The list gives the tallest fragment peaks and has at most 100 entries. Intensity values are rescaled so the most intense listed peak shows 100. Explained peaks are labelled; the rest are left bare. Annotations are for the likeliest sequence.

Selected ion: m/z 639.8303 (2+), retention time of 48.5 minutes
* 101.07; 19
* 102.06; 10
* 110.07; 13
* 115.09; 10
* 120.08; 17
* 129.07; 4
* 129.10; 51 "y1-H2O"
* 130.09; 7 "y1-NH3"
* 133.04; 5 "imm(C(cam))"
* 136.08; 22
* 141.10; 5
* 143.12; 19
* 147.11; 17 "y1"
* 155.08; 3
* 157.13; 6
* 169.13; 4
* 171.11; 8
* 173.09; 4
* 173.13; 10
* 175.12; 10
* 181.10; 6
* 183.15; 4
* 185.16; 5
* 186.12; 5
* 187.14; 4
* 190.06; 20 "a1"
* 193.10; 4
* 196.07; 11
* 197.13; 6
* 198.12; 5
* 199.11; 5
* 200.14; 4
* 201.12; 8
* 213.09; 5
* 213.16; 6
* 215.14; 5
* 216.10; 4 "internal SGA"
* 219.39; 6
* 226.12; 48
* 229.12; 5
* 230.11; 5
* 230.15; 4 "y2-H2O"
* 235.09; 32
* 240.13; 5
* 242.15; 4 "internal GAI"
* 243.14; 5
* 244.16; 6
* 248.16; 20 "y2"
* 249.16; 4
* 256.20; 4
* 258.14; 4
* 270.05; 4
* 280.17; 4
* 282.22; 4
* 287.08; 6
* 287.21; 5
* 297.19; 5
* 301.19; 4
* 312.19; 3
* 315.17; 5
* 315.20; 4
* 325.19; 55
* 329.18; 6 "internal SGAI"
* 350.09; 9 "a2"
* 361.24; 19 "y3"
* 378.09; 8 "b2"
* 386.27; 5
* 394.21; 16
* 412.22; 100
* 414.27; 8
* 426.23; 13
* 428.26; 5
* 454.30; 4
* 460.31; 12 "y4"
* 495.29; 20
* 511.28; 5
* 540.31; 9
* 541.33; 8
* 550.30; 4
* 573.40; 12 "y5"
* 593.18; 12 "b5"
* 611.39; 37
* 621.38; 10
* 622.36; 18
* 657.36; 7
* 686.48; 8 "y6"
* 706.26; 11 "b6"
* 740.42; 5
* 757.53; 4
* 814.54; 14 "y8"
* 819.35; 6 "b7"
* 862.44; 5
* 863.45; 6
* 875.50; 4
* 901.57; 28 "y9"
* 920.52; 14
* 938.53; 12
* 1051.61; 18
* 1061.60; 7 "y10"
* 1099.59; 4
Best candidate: [Carbamidomethyl]-C[Carbamidomethyl]C[Carbamidomethyl]SGAIIVLTK
How sure: high
Also possible: n/a
Mods: carbamidomethylation on the N-terminus, carbamidomethylation on C1 and carbamidomethylation on C2
Calculated monoisotopic mass: 1277.6472 Da
Precursor error: -0.9 ppm
Source protein: Pyruvate kinase PKM (PKM, P14618)
Protein positions: 423-433
Organism: Homo sapiens

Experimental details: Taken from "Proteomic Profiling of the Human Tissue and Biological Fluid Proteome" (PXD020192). Species of origin: Homo sapiens. Label-free LC-MS/MS profiling of the normal human proteome across histologically normal tissues and organs collected at autopsy, combined with biological fluid data from healthy individuals. Tissues were pooled by tissue type and processed in duplicate; the runs here cover two brain regions. The sample: material: medulla oblongata; clinical group: normal. Digestion was done with trypsin. The fragmentation method was HCD, and the measurements were made on Q Exactive HF.